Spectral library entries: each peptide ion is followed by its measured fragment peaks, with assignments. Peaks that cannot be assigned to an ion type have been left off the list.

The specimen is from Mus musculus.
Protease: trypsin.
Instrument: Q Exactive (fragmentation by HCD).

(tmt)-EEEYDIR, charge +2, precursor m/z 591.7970
112.087:3 <immonium R-NH3>; 136.076:4 <immonium Y>; 157.108:3 <y1-H2O>; 158.092:8 <y1-NH3>; 175.119:40 <y1>; 230.170:14 <cleaved tag>; 259.092:1 <int(EE)>; 270.192:2 <y2-H2O>; 271.176:11 <y2-NH3>; 288.203:100 <y2>
331.217:6 <a1>; 359.212:10 <b1>; 460.260:4 <a2>; 488.255:10 <b2>; 566.292:1 <y4>; 589.303:5 <a3>; 617.298:15 <b3>; 752.367:3 <a4>; 780.361:4 <b4>; 895.387:29 <b5>
Chance of being right: 99%

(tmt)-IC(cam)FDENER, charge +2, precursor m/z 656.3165
102.056:8 <immonium E>; 112.087:9 <immonium R-NH3>; 120.081:22 <immonium F>; 133.043:3 <immonium C(cam)>; 158.093:13 <y1-NH3>; 175.119:65 <y1>; 226.082:8 <int(EN-H2O)>; 230.171:100 <cleaved tag>; 244.094:6 <int(EN)>; 245.077:6 <int(DE)>
280.112:2 <int(C(cam)F-CO)>; 287.136:2 <y2-NH3>; 304.162:2 <y2>; 308.106:3 <int(C(cam)F)>; 315.260:27 <a1>; 343.255:24 <b1>; 401.178:3 <y3-NH3>; 418.205:23 <y3>; 423.134:8 <int(C(cam)FD)>; 475.288:3 <a2>
503.286:23 <b2>; 529.239:3 <y4-H2O>; 530.221:2 <y4-NH3>; 547.248:40 <y4>; 622.359:8 <a3>; 650.354:2 <b3>; 662.277:2 <y5>; 765.382:33 <b4>; 894.421:9 <b5>; 969.374:8 <y7>
1008.468:5 <b6>; 1009.474:5 <b6 13C>
Chance of being right: 99%

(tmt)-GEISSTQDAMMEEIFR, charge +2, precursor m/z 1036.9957
104.053:6 <immonium M>; 112.087:5 <immonium R-NH3>; 120.081:15 <immonium F>; 158.092:11 <y1-NH3>; 175.119:35 <y1>; 230.170:57 <cleaved tag>; 241.082:3 <int(EE-H2O)>; 244.092:4 <int(QD)>; 259.092:5 <int(EE)>; 259.197:8 <a1>
261.090:10 <int(ME)>; 287.192:26 <b1>; 305.161:13 <y2-NH3>; 322.187:7 <y2>; 388.239:50 <a2>; 390.133:8 <int(MEE)>; 416.234:100 <b2>; 418.246:4 <y3-NH3>; 435.271:21 <y3>; 501.323:20 <a3>
529.318:31 <b3>; 546.303:3 <y4-H2O>; 564.314:20 <y4>; 588.355:5 <a4>; 598.337:5 <b4-H2O>; 616.350:27 <b4>; 675.389:6 <a5>; 685.371:7 <b5-H2O>; 703.381:12 <b5>; 786.425:4 <b6-H2O>
804.431:9 <b6>; 824.395:6 <y6>; 932.488:7 <b7>; 955.436:3 <y7>; 1026.474:45 <y8>; 1047.516:31 <b8>; 1118.553:11 <b9>; 1141.504:5 <y9>; 1249.593:7 <b10>; 1370.602:4 <y11>
1457.636:4 <y12>; 1509.671:3 <b12>; 1544.667:8 <y13>; 1545.672:8 <y13 13C>
Chance of being right: 99%

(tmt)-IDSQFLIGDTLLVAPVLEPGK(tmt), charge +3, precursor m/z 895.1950
120.081:24 <immonium F>; 141.103:10 <int(AP-CO)>; 169.097:23 <int(AP)>; 169.134:24 <int(PV-CO)>; 171.113:5 <int(IG)>; 197.129:23 <int(PV)>; 199.072:4 <int(DT-H2O)>; 213.160:5 <int(LV)>; 215.139:5 <int(TL)>; 217.082:6 <int(DT)>
227.176:4 <int(LI)>; 230.170:20 <cleaved tag>; 243.134:8 <int(LE)>; 256.093:9 <int(GDT-H2O)>; 265.679:6 <y3 2+>; 268.165:4 <int(VAP)>; 274.103:10 <int(GDT)>; 286.140:4 <int(IGD)>; 310.213:12 <int(PVL)>; 376.276:26 <y1>
387.188:6 <int(IGDT)>; 433.298:7 <y2>; 439.255:8 <int(PVLE)>; 458.281:6 <b2>; 530.351:100 <y3>; 641.383:8 <y4-H2O>; 659.392:11 <y4>; 673.372:27 <b4>; 772.478:10 <y5>; 820.440:51 <b5>
933.525:57 <b6>; 968.597:18 <y7>; 1046.609:14 <b7>; 1103.629:4 <b8>; 1301.693:7 <b10-H2O>
Chance of being right: 99%